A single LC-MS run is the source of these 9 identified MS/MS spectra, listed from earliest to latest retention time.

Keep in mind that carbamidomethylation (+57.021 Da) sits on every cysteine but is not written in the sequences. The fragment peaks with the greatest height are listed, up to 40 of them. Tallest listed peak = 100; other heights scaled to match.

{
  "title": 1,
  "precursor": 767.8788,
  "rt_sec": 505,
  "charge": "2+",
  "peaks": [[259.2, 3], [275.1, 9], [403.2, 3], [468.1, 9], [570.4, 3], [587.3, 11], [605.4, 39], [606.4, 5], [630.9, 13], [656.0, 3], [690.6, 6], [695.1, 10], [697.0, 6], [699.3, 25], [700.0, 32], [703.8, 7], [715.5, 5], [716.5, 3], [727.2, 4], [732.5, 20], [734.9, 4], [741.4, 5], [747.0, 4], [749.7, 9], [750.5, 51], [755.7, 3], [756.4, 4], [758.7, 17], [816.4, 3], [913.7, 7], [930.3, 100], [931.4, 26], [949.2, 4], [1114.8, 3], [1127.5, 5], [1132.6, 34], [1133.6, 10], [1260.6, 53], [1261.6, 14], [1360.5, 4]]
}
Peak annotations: 930.3 = y8, 1132.6 = y10 +SD, 1260.6 = y11 +K, 630.9 = y11^2+, 699.3 = y12^2+ +H, 275.1 = b2 +HH, 403.2 = b3 +K, 605.4 = b5 +SD, 1360.5 = b12, 816.4 = y7-17, 587.3 = b5-18, 758.7 = precursor-18^2+, 606.4 = b5 isotope, 931.4 = y8 isotope, 1133.6 = y10 isotope, 1261.6 = y11 isotope
Match: HHKSDPYSTGHLR
Conf.: 90%
Mods: none
Bonds covered: 5 of 12
Protein match: Bromodomain-containing protein 4 (BRD4, O60885)
Species: Homo sapiens

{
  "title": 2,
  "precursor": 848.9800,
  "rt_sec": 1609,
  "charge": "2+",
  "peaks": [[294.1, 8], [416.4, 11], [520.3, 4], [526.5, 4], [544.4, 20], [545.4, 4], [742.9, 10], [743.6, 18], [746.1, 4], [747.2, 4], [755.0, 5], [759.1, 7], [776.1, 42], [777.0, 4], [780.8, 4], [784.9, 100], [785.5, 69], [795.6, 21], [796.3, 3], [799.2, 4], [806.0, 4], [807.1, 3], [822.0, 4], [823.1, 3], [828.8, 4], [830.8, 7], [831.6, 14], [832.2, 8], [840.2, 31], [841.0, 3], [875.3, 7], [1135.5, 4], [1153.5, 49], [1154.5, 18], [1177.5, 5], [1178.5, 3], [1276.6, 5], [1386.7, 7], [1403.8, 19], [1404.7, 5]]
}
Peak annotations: 416.4 = y3 +LRK, 544.4 = y4 +K, 1177.5 = y9, 1403.8 = y11 +PE, 294.1 = b2 +HR, 520.3 = b4 +PE, 875.3 = b7 +LIE, 1153.5 = b9 +YD, 776.1 = b12^2+ +KLR, 526.5 = y4-18, 1386.7 = y11-17, 1135.5 = b9-18, 840.2 = precursor-18^2+, 545.4 = y4 isotope, 1154.5 = b9 isotope, 1178.5 = y9 isotope, 1404.7 = y11 isotope
Match: HRPELIEYDKLRK
Conf.: 99%
Mods: none
Bonds covered: 6 of 12
Protein match: Alpha-actinin-4 (ACTN4, O43707)
Species: Homo sapiens

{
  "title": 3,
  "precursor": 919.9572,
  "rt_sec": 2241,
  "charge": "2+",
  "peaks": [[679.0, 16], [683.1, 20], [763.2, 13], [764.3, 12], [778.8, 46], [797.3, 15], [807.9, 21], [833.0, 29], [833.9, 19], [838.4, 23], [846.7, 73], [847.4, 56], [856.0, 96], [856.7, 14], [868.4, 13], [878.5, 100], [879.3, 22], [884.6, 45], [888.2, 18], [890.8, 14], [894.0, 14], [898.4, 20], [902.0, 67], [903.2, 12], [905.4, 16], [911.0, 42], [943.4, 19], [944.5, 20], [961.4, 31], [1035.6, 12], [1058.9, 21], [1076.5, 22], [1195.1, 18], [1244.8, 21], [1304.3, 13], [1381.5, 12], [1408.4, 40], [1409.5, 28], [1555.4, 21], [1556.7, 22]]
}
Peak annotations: 961.4 = y7, 1076.5 = y8 +D, 763.2 = b6, 878.5 = b7 +D, 1408.4 = b11, 846.7 = b13^2+ +FH, 943.4 = y7-18, 911.0 = precursor-18^2+, 879.3 = b7 isotope, 1409.5 = b11 isotope
Match: HRDILQDYTHEFHK
Conf.: 90%
Mods: none
Bonds covered: 4 of 13
Protein match: Golgi SNAP receptor complex member 1 (GOSR1, O95249)
Species: Homo sapiens

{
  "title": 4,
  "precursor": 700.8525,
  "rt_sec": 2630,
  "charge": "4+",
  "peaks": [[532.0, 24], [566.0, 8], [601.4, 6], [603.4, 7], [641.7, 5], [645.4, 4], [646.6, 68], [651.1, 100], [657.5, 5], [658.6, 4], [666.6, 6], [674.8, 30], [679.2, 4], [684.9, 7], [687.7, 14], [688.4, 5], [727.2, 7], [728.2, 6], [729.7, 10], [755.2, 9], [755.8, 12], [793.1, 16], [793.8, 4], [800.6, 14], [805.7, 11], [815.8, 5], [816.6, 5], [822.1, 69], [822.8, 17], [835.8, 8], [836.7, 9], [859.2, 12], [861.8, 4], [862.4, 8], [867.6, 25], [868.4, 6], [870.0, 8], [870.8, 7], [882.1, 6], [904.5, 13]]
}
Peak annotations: 800.6 = y13^2+, 835.8 = y14^2+ +A, 904.5 = y15^2+ +H, 646.6 = y16^3+ +E, 793.1 = y20^3+, 822.1 = y21^3+ +S, 867.6 = y22^3+ +H, 566.0 = b10^2+, 674.8 = b12^2+ +AF, 805.7 = b14^2+ +CT, 870.0 = b15^2+ +E, 755.2 = b13^2+ or y19^3+
Match: SLHSLGRLEHAFCTETRPYNQGAR
Conf.: 90%
Mods: only the fixed ones
Bonds covered: 10 of 23
Protein match: Methylthioribose-1-phosphate isomerase (MRI1, Q9BV20)
Species: Homo sapiens

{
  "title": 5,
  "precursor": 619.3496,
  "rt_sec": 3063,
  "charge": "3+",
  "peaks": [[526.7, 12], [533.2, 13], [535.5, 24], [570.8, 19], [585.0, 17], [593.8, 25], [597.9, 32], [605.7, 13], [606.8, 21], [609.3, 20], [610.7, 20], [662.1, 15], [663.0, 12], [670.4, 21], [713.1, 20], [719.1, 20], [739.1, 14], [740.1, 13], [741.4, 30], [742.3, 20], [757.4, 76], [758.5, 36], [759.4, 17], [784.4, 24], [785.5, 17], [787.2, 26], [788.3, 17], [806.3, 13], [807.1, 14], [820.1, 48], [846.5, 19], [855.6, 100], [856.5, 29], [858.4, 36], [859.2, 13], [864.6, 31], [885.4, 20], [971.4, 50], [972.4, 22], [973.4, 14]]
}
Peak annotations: 533.2 = y5, 670.4 = y6 +H, 757.4 = y7 +S, 885.4 = y8 +K, 535.5 = y10^2+ +AL, 807.1 = y15^2+, 787.2 = b7, 858.4 = b8 +A, 971.4 = b9 +L, 593.8 = b11^2+ +KS, 719.1 = b13^2+ +HI, 784.4 = b14^2+ +M, 820.1 = b15^2+ +A, 855.6 = b16^2+ +A, 758.5 = y7 isotope, 788.3 = b7 isotope, 859.2 = b8 isotope, 972.4 = b9 isotope
Match: SRLMGLEALKSHIMAAK
Conf.: 99%
Mods: none
Bonds covered: 11 of 16
Protein match: T-complex protein 1 subunit epsilon (CCT5, P48643)
Species: Homo sapiens

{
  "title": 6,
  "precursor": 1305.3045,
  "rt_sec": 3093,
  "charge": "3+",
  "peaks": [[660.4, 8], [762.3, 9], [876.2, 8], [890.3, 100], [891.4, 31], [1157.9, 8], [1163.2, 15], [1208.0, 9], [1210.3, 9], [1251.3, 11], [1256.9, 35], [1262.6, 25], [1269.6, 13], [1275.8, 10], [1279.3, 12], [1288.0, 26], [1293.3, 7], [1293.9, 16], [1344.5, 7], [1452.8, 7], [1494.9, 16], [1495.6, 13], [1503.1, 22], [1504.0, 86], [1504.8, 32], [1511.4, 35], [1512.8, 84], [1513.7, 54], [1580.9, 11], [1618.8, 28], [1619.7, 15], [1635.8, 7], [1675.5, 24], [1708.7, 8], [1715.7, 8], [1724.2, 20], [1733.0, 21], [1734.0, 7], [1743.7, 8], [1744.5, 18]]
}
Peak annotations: 890.3 = y7, 1279.3 = y20^2+, 1743.7 = y28^2+, 1163.2 = y28^3+, 1262.6 = y31^3+ +GLK, 1512.8 = b25^2+, 1733.0 = b29^2+, 1256.9 = b31^3+ +FR, 1452.8 = b13-18, 1504.0 = b25-18^2+, 1208.0 = b21-18^2+ or b21-17^2+, 1675.5 = y27^2+ or b28^2+, 1724.2 = b29-18^2+ or b29-17^2+, 891.4 = y7 isotope
Match: EGLKHISEGCVFIYCQVGEKPYWKDPNNDFRK
Conf.: 90%
Mods: only the fixed ones
Bonds covered: 6 of 31
Protein match: Thioredoxin domain-containing protein 17 (TXNDC17, Q9BRA2)
Species: Homo sapiens

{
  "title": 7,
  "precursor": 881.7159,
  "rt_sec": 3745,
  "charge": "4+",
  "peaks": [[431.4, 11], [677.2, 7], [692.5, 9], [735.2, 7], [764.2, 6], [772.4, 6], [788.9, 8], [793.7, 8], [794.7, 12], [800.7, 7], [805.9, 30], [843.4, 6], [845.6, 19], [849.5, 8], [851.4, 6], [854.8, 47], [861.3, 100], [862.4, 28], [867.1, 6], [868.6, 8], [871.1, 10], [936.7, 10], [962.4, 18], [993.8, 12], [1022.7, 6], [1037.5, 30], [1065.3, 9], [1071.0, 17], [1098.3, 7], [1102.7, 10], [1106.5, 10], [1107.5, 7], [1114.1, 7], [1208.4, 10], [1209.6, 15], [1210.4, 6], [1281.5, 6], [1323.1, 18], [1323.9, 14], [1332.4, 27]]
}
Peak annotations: 677.2 = y6, 861.3 = y8 +PS, 431.4 = y8^2+, 962.4 = y9 +T, 1209.6 = y22^2+, 1037.5 = y28^3+, 1071.0 = y29^3+ +T, 1106.5 = b10, 851.4 = b15^2+, 936.7 = b17^2+ +GI, 993.8 = b18^2+ +N, 1208.4 = b22^2+, 805.9 = b22^3+, 1281.5 = b23^2+ +F, 854.8 = b23^3+, 1332.4 = b24^2+ +T, 1022.7 = b28^3+, 1098.3 = b30^3+ +NL, 843.4 = y8-18, 871.1 = b16-18^2+, 1323.1 = b24-18^2+, 862.4 = y8 isotope, 1107.5 = b10 isotope
Match: ANKTPLRPLDPTRLQGINCGPDFTPSFANLGR
Conf.: 90%
Mods: only the fixed ones
Bonds covered: 12 of 31
Protein match: Eukaryotic translation initiation factor 4 gamma 1 (EIF4G1, Q04637)
Species: Homo sapiens

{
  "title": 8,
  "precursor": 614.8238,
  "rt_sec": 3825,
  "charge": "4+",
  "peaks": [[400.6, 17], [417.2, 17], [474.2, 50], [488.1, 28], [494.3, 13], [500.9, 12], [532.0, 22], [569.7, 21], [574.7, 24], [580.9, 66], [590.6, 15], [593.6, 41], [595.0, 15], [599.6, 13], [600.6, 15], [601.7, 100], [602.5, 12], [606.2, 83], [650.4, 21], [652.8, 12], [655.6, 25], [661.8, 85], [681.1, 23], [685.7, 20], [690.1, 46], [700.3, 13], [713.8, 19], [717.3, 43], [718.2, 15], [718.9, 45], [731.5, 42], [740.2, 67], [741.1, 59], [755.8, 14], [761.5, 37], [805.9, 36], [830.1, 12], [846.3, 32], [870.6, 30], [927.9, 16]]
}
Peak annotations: 417.2 = y3 +NQR, 474.2 = y4 +G, 717.3 = y6 +DQ, 846.3 = y7 +E, 569.7 = b10^2+, 690.1 = b12^2+ +LQ, 740.2 = b13^2+ +T, 805.9 = b14^2+ +M, 870.6 = b15^2+ +E, 580.9 = b15^3+, 927.9 = b16^2+ +D, 661.8 = b17^3+ +Q, 718.9 = b19^3+ +GN, 761.5 = b20^3+ +Q, 700.3 = y6-17, 718.2 = y6 isotope
Match: KFHEKVIAALLQTMEDQGNQR
Conf.: 99%
Mods: none
Bonds covered: 10 of 20
Protein match: Importin-5 (IPO5, O00410)
Species: Homo sapiens

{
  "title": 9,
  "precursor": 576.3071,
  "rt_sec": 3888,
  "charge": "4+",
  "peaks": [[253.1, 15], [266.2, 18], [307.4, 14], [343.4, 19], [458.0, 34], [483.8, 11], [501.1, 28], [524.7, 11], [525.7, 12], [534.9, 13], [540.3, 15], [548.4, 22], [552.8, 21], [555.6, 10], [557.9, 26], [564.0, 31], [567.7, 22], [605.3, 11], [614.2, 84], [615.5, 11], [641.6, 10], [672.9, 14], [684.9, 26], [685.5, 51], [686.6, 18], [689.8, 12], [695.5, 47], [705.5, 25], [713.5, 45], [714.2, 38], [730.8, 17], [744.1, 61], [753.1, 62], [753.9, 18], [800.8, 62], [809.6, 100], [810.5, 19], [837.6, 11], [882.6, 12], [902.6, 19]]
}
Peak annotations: 540.3 = y4, 695.5 = y10^2+, 809.6 = y12^2+ +LD, 564.0 = y13^3+ +A, 501.1 = b5, 685.5 = b7 +LA, 343.4 = b7^2+, 837.6 = b14-18^2+, 614.2 = b6 or y9^2+, 753.1 = y11^2+ or b13^2+, 686.6 = b7 isotope
Match: RSGAELALDYLCRWAQKHK
Conf.: 90%
Mods: only the fixed ones
Bonds covered: 5 of 18
Protein match: Protein cholesin (CHLSN, Q9BRJ6)
Species: Homo sapiens

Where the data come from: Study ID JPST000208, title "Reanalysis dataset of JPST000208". Sample organism: Homo sapiens. Conditions of this sample: material: cultured cells; health: colorectal cancer; mixed cell lines: SW480 (non-metastatic) and SW620 (metastatic). enzyme=trypsin. The instrument used was LTQ Orbitrap Velos. Fragment tolerance: 0.5 m/z.